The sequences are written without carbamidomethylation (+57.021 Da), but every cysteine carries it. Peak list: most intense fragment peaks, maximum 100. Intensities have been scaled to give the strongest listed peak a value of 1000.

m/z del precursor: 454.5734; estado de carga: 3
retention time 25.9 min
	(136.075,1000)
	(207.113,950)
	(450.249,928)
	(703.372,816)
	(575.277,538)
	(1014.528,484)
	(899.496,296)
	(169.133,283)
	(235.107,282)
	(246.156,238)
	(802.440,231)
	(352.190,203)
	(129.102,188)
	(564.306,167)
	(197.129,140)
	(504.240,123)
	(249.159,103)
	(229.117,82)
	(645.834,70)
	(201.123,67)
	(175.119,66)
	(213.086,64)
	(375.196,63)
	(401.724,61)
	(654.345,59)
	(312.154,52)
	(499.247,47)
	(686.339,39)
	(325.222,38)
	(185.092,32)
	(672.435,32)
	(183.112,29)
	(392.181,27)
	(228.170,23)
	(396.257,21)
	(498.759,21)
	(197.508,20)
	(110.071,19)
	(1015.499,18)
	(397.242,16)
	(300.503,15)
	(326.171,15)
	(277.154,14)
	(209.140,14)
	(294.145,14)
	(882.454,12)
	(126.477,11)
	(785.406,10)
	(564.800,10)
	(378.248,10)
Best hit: AYIDPVKAEEAR (0.99)
Modified residues: none; Mass error: -0.2 ppm; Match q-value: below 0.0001; Protein: STI1 domain-containing protein (SMACR_01394, A0A8S8ZUE7); Protein's organism: Sordaria macrospora; Neutral mass: 1360.698 Da; Termini: one end was not made by the enzyme; Order not shown by the fragments: none
Identified fragments:
175.119,y1
246.156,y2
375.196,y3
504.240,y4
575.277,y5
703.372,y6
352.190,y6++
802.440,y7
401.724,y7++
899.496,y8
450.249,y8++
1014.528,y9
564.306,y10++
645.834,y11++
235.107,b2
686.339,y6-NH3
785.406,y7-NH3
498.759,y9-H2O++
499.247,y9-NH3++
207.113,a2
169.133,PV-CO internal
185.092,DP-CO internal
197.129,PV internal
201.123,ID-CO internal
213.086,DP internal
228.170,VK internal
229.117,ID internal
249.159,YI-CO internal
277.154,YI internal
312.154,DPV internal
325.222,PVK internal
326.171,IDP internal
392.181,YID internal
396.257,PVKA internal
654.345,PVKAEE internal
136.075,imm. Y

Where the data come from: The biological source of the sample is Sordaria macrospora. Recorded for this sample: strain: R19027 (wild type); genotype: wild type; genome: PRJNA391581; material: mycelium; time: 7 days; medium: BMM liquid medium; method: trypsin digestion, pH 8. Protease for the digest: trypsin.